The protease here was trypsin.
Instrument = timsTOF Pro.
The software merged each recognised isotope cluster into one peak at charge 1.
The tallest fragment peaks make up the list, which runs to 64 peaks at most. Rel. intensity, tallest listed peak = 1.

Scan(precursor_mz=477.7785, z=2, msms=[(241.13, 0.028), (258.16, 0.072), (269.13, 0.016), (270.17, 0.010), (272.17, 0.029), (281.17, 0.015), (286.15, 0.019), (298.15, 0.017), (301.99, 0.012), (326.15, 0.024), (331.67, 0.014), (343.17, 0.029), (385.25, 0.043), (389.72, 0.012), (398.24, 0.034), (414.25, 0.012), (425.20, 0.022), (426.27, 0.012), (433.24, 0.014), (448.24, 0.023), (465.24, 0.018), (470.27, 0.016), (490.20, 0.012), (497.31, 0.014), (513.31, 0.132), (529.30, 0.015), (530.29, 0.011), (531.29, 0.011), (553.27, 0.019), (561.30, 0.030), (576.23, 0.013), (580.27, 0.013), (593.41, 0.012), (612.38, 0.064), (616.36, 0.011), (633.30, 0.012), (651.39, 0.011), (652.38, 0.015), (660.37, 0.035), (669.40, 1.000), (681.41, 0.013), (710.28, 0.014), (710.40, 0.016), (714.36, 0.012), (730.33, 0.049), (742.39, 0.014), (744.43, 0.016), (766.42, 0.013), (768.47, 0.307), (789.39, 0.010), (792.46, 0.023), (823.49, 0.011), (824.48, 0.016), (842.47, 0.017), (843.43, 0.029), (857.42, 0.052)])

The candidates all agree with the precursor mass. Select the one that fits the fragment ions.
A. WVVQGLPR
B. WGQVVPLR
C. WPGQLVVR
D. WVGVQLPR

Option D. Looking at matched b and y ions, we get 5 for A, 2 for B, 1 for C and 8 for D.

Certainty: 0.99
Peaks accounted for: 669.40 y6+, 768.47 y7+, 513.31 y4+, 258.16 a2+, 612.38 y5+, 385.25 y3+, 398.24 int(GVQL), 272.17 y2+, 343.17 b3+, 553.27 b5-NH3+, 286.15 b2+, 652.38 y6-NH3+